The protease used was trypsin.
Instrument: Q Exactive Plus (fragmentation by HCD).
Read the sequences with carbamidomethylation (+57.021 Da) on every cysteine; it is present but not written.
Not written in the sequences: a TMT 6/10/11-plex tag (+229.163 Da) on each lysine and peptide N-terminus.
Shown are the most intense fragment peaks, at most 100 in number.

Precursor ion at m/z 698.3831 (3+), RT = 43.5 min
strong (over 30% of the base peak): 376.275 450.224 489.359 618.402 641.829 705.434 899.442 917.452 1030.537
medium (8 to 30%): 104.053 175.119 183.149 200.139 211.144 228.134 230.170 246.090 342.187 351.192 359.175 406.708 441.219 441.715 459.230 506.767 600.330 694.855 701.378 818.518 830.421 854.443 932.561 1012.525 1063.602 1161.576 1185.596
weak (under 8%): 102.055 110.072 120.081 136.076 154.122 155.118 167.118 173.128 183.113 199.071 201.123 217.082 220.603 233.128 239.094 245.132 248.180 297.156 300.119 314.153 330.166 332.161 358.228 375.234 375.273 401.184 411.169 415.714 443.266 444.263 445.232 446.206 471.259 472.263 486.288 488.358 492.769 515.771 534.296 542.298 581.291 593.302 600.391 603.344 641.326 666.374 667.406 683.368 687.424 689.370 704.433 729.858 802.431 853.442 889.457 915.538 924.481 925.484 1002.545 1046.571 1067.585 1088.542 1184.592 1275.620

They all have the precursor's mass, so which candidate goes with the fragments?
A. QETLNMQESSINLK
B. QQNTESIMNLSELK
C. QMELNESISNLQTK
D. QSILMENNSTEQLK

Answer B: QQNTESIMNLSELK. The counts of b and y ions that match are 3 for A, 16 for B, 2 for C and 3 for D.

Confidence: 0.99
Interpreted peaks:
705.434  y4
376.275  y1
489.359  y2
899.442  b6-18
917.452  b6
618.402  y3
1030.537  b7
104.053  imm M
830.421  b5
246.090  internal-MN
230.170  whole tag
932.561  y6
818.518  y5
1161.576  b8
600.330  b3
359.175  internal-IMN
228.134  internal-NL
1012.525  b7-18
701.378  b4
200.139  internal-NL-28
1063.602  y7
201.123  internal-SI
173.128  internal-SI-28
1275.620  b9
687.424  y4-18
486.288  b2
102.055  imm E
358.228  b1
600.391  y3-18
1002.545  a7
199.071  internal-ES-18
915.538  y6-17
217.082  internal-ES
1046.571  y7-17
183.113  internal-SI-18
446.206  internal-SIMN
889.457  a6
683.368  b4-18
314.153  internal-SIM-18
332.161  internal-SIM
330.166  internal-ESI
245.132  internal-IM